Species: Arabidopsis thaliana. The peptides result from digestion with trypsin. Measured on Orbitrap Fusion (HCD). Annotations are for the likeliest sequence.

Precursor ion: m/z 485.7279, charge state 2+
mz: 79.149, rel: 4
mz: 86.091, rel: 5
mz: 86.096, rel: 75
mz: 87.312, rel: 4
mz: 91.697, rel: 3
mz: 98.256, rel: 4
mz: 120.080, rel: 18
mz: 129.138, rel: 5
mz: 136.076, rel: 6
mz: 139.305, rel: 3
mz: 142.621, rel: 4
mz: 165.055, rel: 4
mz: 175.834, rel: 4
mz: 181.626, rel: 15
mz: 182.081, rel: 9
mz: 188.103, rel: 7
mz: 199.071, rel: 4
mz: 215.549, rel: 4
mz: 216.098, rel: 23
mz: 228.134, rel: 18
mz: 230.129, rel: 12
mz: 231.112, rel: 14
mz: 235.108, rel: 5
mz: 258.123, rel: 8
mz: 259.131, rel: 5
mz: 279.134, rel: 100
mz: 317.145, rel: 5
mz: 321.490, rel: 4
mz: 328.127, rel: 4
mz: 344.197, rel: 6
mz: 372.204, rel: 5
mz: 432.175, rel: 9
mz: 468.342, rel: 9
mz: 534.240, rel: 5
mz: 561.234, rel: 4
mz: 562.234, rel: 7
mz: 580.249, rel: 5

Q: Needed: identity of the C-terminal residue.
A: It is tyrosine (Y).

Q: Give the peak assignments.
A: 86.096 [immonium L/I] | 120.080 [immonium F] | 136.076 [immonium Y] | 182.081 [y1] | 188.103 [a2] | 199.071 [b2-NH3] | 216.098 [b2] | 279.134 [y2] | 317.145 [b3] | 432.175 [b4] | 561.234 [b5-H2O]

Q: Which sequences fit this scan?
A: TNTDFLPY (0.99)

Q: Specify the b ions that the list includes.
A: b2, b3 and b4.

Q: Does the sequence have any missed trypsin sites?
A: None were missed.